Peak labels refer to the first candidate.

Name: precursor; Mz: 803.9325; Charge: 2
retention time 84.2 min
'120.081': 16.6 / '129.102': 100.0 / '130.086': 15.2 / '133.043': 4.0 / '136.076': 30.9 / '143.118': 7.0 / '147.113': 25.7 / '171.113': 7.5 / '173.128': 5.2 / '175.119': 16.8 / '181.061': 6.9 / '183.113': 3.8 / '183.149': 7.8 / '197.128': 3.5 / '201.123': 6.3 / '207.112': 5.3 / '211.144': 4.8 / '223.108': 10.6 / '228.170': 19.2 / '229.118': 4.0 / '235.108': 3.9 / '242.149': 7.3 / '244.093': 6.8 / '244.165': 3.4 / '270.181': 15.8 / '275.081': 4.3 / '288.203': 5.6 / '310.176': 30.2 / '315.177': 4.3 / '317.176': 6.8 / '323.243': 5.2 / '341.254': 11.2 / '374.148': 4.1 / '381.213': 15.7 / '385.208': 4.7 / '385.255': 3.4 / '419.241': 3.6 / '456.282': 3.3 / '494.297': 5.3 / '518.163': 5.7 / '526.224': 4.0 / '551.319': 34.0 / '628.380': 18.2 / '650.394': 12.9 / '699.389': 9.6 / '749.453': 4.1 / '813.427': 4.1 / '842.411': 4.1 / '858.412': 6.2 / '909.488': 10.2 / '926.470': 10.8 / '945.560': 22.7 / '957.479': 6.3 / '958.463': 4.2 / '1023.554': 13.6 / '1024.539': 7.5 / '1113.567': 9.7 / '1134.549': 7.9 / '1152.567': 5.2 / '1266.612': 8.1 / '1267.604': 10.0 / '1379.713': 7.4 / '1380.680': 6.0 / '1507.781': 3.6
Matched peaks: y1-H2O = 129.102, y1-NH3 = 130.086, immonium C(cam) = 133.043, immonium Y = 136.076, internal GL-CO = 143.118, y1 = 147.113, internal GL = 171.113, internal ID-CO = 201.123, internal AY-CO = 207.112, b2-NH3 = 211.144, b2 = 228.170, internal ID = 229.118, internal AY = 235.108, internal GLA = 242.149, internal DQ = 244.093, internal VGL = 270.181, internal NC[Carbamidomethyl] = 275.081, y2 = 310.176, b3-H2O = 323.243, b3 = 341.254, internal NC[Carbamidomethyl]V = 374.148, y3 = 381.213, b4 = 456.282, y4 = 494.297, internal DQNC[Carbamidomethyl] = 518.163, y5 = 551.319, y7 = 749.453, b7 = 858.412, y8 = 909.488, b8 = 957.479, b10 = 1113.567, y11 = 1266.612, y13 = 1507.781
Candidates, best first:
- VKIDQNC[Carbamidomethyl]VVGLAYK (high)
Modified residues: carbamidomethylation on C7
Elemental formula: C71H119N19O21S
Theoretical neutral mass: 1605.8549 Da
Share of listed intensity explained: 63%
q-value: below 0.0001
Source protein: Voltage-dependent anion-selective channel,putative (G4M1U8)
Position in protein: 234-247
Protein's organism: Schistosoma mansoni
Measured neutral mass: 1605.850 Da
Stretches of unproven order: Q5-N6

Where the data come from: Taxon: Schistosoma mansoni. Experimental condition: material: male head; time: adult, 45 days after mouse infection; sex: male. Proteolysis: trypsin.